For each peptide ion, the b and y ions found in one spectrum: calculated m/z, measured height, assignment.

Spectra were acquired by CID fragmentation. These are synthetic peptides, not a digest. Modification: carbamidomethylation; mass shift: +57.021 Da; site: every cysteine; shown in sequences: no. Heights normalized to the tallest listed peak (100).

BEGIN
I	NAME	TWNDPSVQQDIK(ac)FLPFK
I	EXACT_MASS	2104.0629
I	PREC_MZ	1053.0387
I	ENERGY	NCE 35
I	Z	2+
M/Z, intensity %, label
391.234, 69, y3
402.177, 2, b3
504.318, 26, y4
517.204, 24, b4
614.257, 1, b5
651.386, 21, y5
653.364, 1, y10++
701.289, 4, b6
702.898, 2, y11++
727.849, 2, b12++
794.940, 100, y13++
800.357, 36, b7
801.383, 16, b13++
821.492, 32, y6
852.454, 14, y14++
909.475, 42, y15++
928.416, 14, b8
934.576, 13, y7
1002.515, 3, y16++
1171.501, 5, b10
1177.662, 25, y9
1284.585, 11, b11
1305.720, 64, y10
1404.789, 10, y11
1454.691, 11, b12
1491.821, 6, y12
1588.873, 68, y13
1601.759, 15, b13
1703.900, 13, y14
1714.844, 47, b14
1817.943, 3, y15
1958.965, 1, b16
END

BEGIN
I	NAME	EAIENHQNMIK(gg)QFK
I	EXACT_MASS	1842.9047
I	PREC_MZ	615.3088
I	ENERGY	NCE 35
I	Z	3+
M/Z, intensity %, label
201.087, 5, b2
294.181, 7, y2
314.171, 3, b3
332.692, 7, y4++
389.235, 15, y5++
422.240, 17, y3
443.214, 2, b4
454.755, 13, y6++
468.712, 4, b8++
511.776, 7, y7++
534.232, 8, b9++
557.257, 7, b5
575.805, 9, y8++
590.774, 24, b10++
644.335, 18, y9++
664.378, 100, y4
694.315, 4, b6
701.356, 46, y10++
711.843, 3, b11++
765.878, 57, y11++
775.873, 2, b12++
777.462, 54, y5
822.374, 28, b7
849.407, 8, b13++
857.938, 3, y13++
908.502, 9, y6
1022.545, 2, y7
1067.458, 2, b9
1180.542, 2, b10
END

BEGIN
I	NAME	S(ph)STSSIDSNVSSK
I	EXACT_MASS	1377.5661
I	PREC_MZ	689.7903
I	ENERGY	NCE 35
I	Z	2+
M/Z, intensity %, label
234.145, 6, y2
255.038, 7, b2
311.164, 1, y6++
321.177, 44, y3
356.085, 12, b3
368.677, 2, y7++
420.245, 13, y4
425.219, 14, y8++
443.117, 5, b4
468.735, 2, y9++
512.251, 14, y10++
530.149, 9, b5
534.288, 11, y5
562.775, 10, y11++
606.291, 6, y12++
621.320, 35, y6
643.233, 6, b6
736.347, 100, y7
758.260, 11, b7
845.292, 5, b8
849.431, 55, y8
936.463, 29, y9
959.335, 5, b9
1023.495, 52, y10
1058.404, 30, b10
1124.543, 3, y11
1145.436, 6, b11
1232.468, 3, b12
END

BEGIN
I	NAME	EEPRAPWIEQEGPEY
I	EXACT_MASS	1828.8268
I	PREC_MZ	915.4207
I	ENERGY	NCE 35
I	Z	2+
M/Z, intensity %, label
408.177, 11, y3
465.198, 12, y4
512.246, 6, b4
554.775, 1, b9++
583.283, 11, b5
594.241, 7, y5
618.804, 1, b10++
680.336, 2, b6
683.325, 2, b11++
711.836, 2, b12++
722.299, 15, y6
760.362, 3, b13++
786.378, 100, y13++
824.884, 32, b14++
850.899, 5, y14++
851.342, 23, y7
866.416, 13, b7
964.426, 9, y8
979.500, 26, b8
1108.542, 15, b9
1150.505, 2, y9
1236.601, 12, b10
1247.558, 16, y10
1318.595, 5, y11
1365.643, 17, b11
1422.665, 10, b12
1571.749, 2, y13
END

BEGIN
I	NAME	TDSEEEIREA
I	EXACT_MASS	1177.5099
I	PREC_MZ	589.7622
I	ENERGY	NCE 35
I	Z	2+
M/Z, intensity %, label
217.082, 9, b2
219.098, 5, y2
304.114, 4, b3
373.688, 2, y6++
375.199, 70, y3
433.157, 11, b4
438.209, 5, y7++
480.717, 26, b8++
481.725, 20, y8++
488.283, 30, y4
539.238, 5, y9++
545.238, 100, b9++
562.199, 26, b5
617.325, 29, y5
691.242, 18, b6
746.368, 33, y6
804.326, 40, b7
875.411, 14, y7
960.427, 45, b8
962.443, 30, y8
1089.469, 2, b9
END